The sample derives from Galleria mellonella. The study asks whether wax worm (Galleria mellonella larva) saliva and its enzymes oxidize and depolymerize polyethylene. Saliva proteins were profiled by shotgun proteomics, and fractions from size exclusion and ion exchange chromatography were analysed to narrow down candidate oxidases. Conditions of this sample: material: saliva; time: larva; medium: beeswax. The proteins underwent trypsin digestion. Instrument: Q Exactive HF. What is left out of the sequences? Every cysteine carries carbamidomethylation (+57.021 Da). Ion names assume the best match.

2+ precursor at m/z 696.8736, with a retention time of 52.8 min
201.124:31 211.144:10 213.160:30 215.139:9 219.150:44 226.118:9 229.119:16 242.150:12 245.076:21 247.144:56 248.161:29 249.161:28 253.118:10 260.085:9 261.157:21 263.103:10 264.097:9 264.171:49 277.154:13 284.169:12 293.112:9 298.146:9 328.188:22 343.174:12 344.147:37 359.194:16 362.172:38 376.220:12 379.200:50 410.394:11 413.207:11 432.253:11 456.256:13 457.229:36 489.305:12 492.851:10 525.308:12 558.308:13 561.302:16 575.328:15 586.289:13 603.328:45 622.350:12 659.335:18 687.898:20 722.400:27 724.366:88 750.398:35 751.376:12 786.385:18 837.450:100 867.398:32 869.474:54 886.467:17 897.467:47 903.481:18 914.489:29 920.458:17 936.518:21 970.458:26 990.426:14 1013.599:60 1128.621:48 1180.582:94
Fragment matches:
432.25  y4
561.30  y5
724.37  y6
837.45  y7
936.52  y8
1180.58  y10
213.16  b2
328.19  b3
457.23  b4
344.15  VDE internal
Candidate: LVDEVIYEVTGR
Match confidence: 99%
PTMs: none; Formula: C62H101N15O21; Theoretical neutral mass: 1391.7296 Da; Precursor error: +2.2 ppm; Share of listed intensity explained: 27%; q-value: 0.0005; Order not shown by the fragments: L1-V2, V9-R12